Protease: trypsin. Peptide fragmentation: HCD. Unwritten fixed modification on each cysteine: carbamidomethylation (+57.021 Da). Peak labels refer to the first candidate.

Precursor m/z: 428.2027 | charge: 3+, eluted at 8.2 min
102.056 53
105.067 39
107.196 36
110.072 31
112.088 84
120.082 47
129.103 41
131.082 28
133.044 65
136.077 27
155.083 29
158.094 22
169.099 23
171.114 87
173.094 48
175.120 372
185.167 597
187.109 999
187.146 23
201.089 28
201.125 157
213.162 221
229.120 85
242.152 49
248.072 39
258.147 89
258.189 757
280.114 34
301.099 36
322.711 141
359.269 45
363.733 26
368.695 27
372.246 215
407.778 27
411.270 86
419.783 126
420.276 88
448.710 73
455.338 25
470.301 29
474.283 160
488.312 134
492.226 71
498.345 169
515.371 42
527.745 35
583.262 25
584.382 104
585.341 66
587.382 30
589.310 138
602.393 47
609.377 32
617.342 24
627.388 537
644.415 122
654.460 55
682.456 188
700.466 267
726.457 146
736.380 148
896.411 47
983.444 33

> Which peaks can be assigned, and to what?
102.056	imm E
112.088	imm R-NH3
120.082	imm F
133.044	imm C(cam)
158.094	y1-NH3
175.120	y1
201.125	a2
229.120	b2
368.695	y6 2+
448.710	y7 2+
474.283	y4
492.226	y8 2+
527.745	y9 2+
583.262	y10-H2O 2+
589.310	y5
736.380	y6
896.411	y7
983.444	y8

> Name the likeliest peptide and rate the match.
VEASCFDGNKR, firm

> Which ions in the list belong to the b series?
b2.

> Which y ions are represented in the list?
y1, y4, y5, y6, y7, y8 and y9.